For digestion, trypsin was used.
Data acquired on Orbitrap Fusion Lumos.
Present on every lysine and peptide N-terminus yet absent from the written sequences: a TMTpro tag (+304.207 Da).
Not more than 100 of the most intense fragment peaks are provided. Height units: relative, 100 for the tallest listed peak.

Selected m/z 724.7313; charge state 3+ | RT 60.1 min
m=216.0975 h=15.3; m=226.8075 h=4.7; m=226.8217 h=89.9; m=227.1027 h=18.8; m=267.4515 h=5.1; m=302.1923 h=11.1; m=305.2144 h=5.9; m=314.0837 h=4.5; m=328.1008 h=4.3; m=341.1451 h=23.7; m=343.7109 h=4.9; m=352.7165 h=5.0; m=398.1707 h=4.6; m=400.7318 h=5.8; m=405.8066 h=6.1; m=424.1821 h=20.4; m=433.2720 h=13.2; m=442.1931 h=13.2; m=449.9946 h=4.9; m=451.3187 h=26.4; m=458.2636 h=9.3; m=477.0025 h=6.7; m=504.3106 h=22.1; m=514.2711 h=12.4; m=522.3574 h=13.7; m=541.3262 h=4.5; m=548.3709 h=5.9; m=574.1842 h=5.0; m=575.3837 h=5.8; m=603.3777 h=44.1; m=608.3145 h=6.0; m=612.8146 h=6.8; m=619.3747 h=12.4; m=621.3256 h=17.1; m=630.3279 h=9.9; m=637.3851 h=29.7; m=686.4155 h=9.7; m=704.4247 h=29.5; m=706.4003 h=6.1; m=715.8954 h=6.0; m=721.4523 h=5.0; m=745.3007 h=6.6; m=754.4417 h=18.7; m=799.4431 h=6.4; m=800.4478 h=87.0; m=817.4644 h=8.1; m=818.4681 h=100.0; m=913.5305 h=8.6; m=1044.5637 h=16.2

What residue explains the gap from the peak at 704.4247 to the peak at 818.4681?
The match is asparagine (N): gap 114.0434, residue mass 114.0429.

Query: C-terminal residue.
Lysine (K).

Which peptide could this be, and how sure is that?
QAVTNPENTIYS[Formyl]AK - strong, 90%

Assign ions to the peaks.
- 451.3187: y1+
- 522.3574: y2+
- 637.3851: y3+
- 800.4478: y4+
- 400.7318: y4++
- 913.5305: y5+
- 433.2720: b1+
- 504.3106: b2+
- 603.3777: b3+
- 704.4247: b4+
- 818.4681: b5+
- 1044.5637: b7+
- 619.3747: y3-H2O+
- 686.4155: b4-H2O+
- 575.3837: a3+
- 216.0975: TN internal
- 227.1027: PE internal
- 341.1451: NPE internal
- 442.1931: TNPE internal
- 305.2144: whole tag